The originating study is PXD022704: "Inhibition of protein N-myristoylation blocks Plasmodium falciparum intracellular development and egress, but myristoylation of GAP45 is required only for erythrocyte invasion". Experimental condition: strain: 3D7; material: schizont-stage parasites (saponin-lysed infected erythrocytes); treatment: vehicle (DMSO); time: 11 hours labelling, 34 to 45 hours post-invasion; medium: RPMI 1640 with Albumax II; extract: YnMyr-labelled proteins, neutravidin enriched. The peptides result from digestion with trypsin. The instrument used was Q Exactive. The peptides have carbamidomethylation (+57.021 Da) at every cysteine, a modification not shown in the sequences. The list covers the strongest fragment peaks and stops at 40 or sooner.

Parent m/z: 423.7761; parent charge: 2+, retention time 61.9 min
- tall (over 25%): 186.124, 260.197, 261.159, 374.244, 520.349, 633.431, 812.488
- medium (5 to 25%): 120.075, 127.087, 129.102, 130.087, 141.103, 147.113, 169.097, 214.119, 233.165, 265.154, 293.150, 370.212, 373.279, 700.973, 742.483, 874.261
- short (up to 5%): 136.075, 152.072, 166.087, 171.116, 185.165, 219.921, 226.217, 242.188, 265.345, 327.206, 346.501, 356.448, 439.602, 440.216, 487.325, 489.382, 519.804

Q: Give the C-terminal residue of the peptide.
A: That is lysine (K).

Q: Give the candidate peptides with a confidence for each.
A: NVIFLLK
Confidence: 0.98
Next best: none found

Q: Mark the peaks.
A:
  129.102 y1-H2O
  130.087 y1-NH3
  147.113 y1
  186.124 a2
  214.119 b2
  233.165 int IF-CO
  242.188 y2-H2O
  260.197 y2
  261.159 int IF
  327.206 b3
  373.279 y3
  374.244 int IFL
  487.325 int IFLL
  520.349 y4
  633.431 y5